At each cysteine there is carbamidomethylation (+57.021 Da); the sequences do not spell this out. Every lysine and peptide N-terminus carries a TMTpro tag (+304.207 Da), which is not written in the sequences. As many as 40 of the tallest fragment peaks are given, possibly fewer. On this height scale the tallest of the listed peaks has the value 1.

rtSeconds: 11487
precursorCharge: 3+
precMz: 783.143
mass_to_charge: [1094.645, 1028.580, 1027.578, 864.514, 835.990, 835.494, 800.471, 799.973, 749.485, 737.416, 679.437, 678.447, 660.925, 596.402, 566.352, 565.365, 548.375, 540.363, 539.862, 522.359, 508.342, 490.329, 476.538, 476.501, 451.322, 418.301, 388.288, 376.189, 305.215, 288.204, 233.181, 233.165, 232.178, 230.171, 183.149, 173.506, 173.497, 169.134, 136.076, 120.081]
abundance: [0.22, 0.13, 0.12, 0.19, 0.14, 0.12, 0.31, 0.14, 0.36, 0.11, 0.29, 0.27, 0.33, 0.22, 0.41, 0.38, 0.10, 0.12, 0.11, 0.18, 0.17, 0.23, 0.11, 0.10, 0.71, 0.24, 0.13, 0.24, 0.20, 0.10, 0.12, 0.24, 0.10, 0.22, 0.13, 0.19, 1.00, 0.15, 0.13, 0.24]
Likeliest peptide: LKEVLEYN(deam)ALGGK
Confidence: very strong
Modified residues: deamidation on N8; Elemental formula: C89[13C]21H182N18[15N]6O30; Calculated monoisotopic mass: 2346.3980 Da; Share of listed intensity explained: 48%; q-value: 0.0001; Protein: Farnesyl pyrophosphate synthase (Fdps, Q920E5); Position in protein: 45-57
Labelled peaks:
136.076 immonium Y
305.215 tag ion
418.301 b1
451.322 y1
490.329 b3(2+)
508.342 y2
539.862 b4(2+)
540.363 b4(2+) 13C
565.365 y3
596.402 b5(2+)
660.925 b6(2+)
678.447 y4
749.485 y5
799.973 b8(2+)
835.494 b9(2+)
835.990 b9(2+) 13C
864.514 y6
1027.578 y7
1028.580 y7 13C

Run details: This one is from Mus musculus. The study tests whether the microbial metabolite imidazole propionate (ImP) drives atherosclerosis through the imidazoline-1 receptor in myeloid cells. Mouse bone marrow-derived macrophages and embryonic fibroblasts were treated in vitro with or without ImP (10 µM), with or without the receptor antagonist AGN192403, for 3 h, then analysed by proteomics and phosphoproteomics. Digest: trypsin. Acquired on Orbitrap Fusion with HCD.